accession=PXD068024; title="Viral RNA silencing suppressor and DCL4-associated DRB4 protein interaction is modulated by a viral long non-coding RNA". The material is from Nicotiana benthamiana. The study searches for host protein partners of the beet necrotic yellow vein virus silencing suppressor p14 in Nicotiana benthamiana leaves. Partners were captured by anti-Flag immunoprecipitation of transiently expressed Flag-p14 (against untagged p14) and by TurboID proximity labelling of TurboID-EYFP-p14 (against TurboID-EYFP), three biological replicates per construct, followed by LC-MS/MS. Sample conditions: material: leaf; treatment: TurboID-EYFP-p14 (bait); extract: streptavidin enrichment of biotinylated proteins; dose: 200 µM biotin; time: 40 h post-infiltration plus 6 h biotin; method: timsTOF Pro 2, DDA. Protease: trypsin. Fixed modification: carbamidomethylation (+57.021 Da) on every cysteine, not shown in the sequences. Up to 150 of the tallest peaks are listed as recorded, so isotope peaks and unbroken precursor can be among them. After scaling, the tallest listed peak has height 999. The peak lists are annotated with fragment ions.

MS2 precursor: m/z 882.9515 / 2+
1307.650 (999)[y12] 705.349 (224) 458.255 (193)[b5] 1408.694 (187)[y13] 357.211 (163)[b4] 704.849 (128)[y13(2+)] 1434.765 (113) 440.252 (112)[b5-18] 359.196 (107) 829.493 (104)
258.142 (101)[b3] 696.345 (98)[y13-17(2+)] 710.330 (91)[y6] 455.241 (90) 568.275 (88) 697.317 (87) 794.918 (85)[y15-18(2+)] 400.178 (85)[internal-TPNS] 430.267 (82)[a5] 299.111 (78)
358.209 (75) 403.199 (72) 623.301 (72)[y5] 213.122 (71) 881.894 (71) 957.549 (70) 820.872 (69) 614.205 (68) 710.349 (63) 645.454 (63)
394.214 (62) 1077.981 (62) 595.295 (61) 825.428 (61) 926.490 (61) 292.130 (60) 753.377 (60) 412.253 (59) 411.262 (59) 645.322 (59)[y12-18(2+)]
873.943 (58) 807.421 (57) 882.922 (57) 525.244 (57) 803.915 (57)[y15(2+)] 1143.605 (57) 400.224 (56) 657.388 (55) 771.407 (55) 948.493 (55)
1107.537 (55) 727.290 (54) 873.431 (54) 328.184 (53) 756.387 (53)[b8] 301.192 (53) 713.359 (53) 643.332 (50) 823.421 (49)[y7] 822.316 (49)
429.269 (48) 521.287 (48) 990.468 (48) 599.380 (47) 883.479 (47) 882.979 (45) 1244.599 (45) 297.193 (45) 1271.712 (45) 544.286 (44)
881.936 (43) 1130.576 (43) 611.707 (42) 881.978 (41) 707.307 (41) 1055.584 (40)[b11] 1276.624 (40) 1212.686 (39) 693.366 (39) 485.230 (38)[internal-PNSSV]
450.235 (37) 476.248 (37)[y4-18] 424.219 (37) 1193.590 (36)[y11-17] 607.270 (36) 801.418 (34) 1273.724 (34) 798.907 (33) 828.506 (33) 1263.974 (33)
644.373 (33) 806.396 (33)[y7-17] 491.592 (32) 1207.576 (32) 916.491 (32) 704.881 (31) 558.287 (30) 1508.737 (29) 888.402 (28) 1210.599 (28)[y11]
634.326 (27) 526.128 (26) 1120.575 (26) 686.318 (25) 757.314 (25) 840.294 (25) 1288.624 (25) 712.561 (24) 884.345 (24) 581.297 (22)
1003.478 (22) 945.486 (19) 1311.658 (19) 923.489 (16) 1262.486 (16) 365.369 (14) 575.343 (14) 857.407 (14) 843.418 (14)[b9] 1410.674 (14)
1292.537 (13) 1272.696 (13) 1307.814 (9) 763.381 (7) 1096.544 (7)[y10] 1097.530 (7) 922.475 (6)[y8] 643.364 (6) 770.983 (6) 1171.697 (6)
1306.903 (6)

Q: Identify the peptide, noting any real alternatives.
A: SAVVTPNSSVLSEEAFK, probability 0.99